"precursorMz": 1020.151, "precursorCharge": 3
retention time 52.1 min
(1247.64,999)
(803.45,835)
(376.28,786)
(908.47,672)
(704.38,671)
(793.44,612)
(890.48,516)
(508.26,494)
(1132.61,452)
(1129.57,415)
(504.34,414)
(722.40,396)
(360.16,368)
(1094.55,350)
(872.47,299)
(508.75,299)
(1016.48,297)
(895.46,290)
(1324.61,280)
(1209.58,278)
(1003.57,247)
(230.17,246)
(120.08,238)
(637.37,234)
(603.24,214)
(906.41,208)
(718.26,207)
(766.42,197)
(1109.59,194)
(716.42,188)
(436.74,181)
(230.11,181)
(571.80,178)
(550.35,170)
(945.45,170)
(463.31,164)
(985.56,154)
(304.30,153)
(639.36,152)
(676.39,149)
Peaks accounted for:
- 120.08: immonium F
- 230.17: whole tag
- 360.16: internal-DPF
- 376.28: y1
- 504.34: y2
- 508.26: b2
- 704.38: b4
- 722.40: y3
- 793.44: y4
- 803.45: b5
- 872.47: b6-H2O
- 890.48: b6
- 906.41: y12^2+
- 908.47: y5
- 985.56: b7-H2O
- 1003.57: b7
- 1094.55: y6
- 1132.61: b8
- 1209.58: y7
- 1247.64: b9
- 1324.61: y8
ID: (+229.16)-DYPVVSIEDPFDQDDWDAW(+31.99)QK(+229.16)
ID confidence: fairly high, 90%
Chemical formula: C133[13C]8H198N28[15N]2O46 | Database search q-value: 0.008 | Precursor neutral mass: 3057.431 Da | Residues whose order the peaks leave open: D1-Y2, P3-V4, P10-Q13

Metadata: In terms of species, the sample is from Rattus norvegicus. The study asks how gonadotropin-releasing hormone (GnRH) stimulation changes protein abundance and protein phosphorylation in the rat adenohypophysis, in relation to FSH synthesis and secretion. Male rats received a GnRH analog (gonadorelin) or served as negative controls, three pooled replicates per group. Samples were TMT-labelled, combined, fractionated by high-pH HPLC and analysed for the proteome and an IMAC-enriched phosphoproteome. Recorded for this sample: material: adenohypophysis; multiplexed conditions: negative control and GnRH (gonadorelin) treated. Digest: trypsin. MS instrument: Q Exactive HF | fragmentation: HCD.